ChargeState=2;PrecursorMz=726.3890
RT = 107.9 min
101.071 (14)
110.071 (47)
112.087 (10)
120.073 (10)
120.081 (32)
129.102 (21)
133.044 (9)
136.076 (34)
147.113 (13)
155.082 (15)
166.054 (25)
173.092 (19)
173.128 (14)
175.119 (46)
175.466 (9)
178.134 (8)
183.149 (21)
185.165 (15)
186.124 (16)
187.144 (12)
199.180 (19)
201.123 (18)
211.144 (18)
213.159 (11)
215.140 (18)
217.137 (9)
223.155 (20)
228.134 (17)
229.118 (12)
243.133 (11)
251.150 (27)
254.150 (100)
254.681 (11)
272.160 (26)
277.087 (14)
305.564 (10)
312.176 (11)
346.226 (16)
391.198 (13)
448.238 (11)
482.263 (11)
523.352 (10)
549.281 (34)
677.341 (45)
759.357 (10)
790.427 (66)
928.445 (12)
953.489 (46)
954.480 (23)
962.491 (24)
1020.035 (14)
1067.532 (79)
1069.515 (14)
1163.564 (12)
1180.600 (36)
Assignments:
ion	m/z
imm. Q	101.071
imm. R-NH3	112.087
imm. C(cam)	133.044
imm. Y	136.076
b2-H2O	155.082
b2	173.092
int. TV-CO	173.128
y1	175.119
int. VL-CO	185.165
int. TV	201.123
int. VL	213.159
int. LN	228.134
b3-H2O	254.150
b3	272.160
int. LNY	391.198
y3	448.238
b5-NH3	482.263
y4	549.281
y5	677.341
y6	790.427
y7	953.489
y8	1067.532
Peptide call: ATVLNYLQTC(cam)IR
Est. probability: 0.99
Could also be: none
Modified residues: carbamidomethylation on C10 | Elemental formula: C63H106N18O19S | Calculated monoisotopic mass: 1450.7602 Da | Protein's organism: Mus musculus | Order not fixed by the main ion series: A1-T2, C10-I11

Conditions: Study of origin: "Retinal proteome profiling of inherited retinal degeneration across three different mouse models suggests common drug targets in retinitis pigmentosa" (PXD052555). In terms of species, the sample is from Mus musculus. Conditions of this sample: material: retina; genotype: Pde6b rd10 homozygous; health: retinitis pigmentosa model; time: postnatal day 38; setting: dark rearing to postnatal day 28, then cyclic light rearing for 9 days; sex: male. Proteins were digested with trypsin. How were the spectra acquired? On Q Exactive, using HCD.